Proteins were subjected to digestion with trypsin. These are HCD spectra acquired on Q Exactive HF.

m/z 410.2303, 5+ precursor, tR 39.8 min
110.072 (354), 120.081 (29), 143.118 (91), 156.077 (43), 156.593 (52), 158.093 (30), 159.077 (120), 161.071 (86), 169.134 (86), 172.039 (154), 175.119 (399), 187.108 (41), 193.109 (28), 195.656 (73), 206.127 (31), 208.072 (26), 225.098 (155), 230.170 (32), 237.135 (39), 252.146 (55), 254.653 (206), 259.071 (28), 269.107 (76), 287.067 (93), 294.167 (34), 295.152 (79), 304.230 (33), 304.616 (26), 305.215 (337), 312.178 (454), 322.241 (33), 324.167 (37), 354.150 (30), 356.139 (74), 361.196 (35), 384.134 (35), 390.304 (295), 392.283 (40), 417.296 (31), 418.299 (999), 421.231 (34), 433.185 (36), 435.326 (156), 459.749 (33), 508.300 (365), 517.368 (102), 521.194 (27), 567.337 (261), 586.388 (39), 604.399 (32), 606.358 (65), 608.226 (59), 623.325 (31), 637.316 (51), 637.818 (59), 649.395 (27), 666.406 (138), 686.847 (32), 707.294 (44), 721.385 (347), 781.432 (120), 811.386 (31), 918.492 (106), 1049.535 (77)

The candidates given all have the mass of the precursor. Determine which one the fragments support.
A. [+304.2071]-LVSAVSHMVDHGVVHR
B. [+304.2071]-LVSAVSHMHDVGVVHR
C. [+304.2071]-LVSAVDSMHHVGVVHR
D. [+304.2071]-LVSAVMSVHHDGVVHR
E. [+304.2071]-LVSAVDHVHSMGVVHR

B, [+304.2071]-LVSAVSHMHDVGVVHR. Compare the matched b and y ions: 13 for A, 15 for B, 11 for C, 10 for D and 10 for E.

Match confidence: 0.99
Peak labels: 175.119: y1; 312.178: y2; 156.593: y2 2+; 206.127: y3 2+; 567.337: y5; 666.406: y6; 781.432: y7; 918.492: y8; 459.749: y8 2+; 1049.535: y9; 637.316: y11 2+; 686.847: y12 2+; 418.299: b1; 517.368: b2; 604.399: b3; 158.093: y1-NH3; 294.167: y2-H2O; 295.152: y2-NH3; 586.388: b3-H2O; 390.304: a1; 159.077: internal SA; 187.108: internal VS; 225.098: internal SH; 237.135: internal VH; 269.107: internal HM; 324.167: internal VSH; 356.139: internal SHM; 384.134: internal MHD; 521.194: internal HMHD; 110.072: imm. H; 305.215: intact tag; 637.818: y11 2+ 13C